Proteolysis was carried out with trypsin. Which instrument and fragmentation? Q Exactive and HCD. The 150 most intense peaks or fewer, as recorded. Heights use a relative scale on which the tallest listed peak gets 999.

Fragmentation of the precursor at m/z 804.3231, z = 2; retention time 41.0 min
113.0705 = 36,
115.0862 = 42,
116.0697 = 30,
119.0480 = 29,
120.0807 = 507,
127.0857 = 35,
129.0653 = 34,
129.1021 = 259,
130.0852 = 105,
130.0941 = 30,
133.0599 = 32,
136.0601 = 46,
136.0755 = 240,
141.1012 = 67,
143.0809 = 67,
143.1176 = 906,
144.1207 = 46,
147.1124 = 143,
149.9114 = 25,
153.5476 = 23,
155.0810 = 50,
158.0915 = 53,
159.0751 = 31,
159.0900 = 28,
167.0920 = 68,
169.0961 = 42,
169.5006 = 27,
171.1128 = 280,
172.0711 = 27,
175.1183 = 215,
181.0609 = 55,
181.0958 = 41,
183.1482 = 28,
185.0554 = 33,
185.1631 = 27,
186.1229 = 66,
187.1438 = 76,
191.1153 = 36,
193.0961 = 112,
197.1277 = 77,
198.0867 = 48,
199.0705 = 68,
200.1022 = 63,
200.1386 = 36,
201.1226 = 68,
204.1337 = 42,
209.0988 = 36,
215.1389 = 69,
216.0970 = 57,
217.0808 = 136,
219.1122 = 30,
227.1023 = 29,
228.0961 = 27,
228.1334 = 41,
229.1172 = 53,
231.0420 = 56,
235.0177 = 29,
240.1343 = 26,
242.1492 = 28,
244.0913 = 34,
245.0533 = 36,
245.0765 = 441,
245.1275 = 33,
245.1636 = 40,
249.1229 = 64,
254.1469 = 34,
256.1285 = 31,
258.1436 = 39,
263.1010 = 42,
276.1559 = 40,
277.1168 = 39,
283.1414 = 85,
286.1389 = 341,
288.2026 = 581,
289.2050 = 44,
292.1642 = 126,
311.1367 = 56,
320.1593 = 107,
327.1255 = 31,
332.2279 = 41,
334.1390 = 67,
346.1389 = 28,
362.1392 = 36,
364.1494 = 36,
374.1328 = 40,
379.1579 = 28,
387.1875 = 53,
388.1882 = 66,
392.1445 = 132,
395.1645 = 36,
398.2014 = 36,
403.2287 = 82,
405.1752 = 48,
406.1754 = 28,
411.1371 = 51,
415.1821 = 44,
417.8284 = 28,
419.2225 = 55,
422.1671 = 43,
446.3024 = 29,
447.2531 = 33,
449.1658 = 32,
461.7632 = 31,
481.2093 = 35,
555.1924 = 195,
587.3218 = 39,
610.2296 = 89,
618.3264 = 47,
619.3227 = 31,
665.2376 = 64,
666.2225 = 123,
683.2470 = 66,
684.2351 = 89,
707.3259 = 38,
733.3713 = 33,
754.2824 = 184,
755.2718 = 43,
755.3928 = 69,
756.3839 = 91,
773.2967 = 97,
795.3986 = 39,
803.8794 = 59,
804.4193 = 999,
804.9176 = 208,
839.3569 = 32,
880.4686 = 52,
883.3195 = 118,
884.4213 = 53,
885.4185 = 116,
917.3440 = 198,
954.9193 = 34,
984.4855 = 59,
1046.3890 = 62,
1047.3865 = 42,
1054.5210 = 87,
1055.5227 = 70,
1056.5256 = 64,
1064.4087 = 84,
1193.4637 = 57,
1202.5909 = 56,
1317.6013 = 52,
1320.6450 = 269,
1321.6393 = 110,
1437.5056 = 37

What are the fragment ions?
147.1124 → y1 +K
276.1559 → y2 +E
684.2351 → y3 +C(gsh)
883.3195 → y5 +AQ
1046.3890 → y6 +Y
1193.4637 → y7 +F
1437.5056 → y9 +DE
171.1128 → b2 +GI
286.1389 → b3 +D
415.1821 → b4 +E
129.1021 → y1-H2O
130.0852 → y1-NH3
666.2225 → y3-H2O
143.1176 → a2
258.1436 → a3
387.1875 → a4
374.1328 → int. DEF-H2O
392.1445 → int. DEF
120.0807 → imm F
136.0755 → imm Y
144.1207 → a2 isotope
1047.3865 → y6 isotope

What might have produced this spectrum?
GIDEFYAQC(gsh)EK
Probability correct: 90%

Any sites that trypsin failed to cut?
There are none.

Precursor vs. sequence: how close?
The calculated value is m/z 804.3213, and the resulting error is +2.3 ppm.

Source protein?
Tryptophan synthase alpha chain (trpA, Q8X7B5), residues 110 to 120.